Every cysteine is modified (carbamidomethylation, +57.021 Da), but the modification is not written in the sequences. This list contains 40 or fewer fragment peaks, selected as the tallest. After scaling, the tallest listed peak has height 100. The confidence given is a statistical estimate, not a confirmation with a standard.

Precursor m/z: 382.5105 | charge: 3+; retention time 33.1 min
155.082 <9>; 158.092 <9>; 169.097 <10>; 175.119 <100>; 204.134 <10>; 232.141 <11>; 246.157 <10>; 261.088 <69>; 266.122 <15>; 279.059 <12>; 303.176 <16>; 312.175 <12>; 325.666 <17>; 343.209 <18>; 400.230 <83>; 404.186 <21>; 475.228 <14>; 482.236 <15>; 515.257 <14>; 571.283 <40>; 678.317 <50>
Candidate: AM[+15.9949]AGHFDPAGR
P(correct): 99%
Modifications: oxidation on M2
Calculated monoisotopic mass: 1144.5084 Da
Mass error: +1.1 ppm
Cleavages seen: 5 of 10
Taxon: Pseudomonas aeruginosa
Peak identities: 155.082 b2-CH4SO; 158.092 y1-NH3; 169.097 internal PA; 175.119 y1; 232.141 y2; 266.122 internal AGH; 303.176 y3; 400.230 y4; 515.257 y5

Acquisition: The material is from Pseudomonas aeruginosa PAO1. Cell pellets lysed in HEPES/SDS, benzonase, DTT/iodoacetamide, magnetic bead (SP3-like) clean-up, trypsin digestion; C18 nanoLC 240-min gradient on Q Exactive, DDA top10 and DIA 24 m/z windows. Proteins were cut into peptides with trypsin. The instrument used was Q Exactive.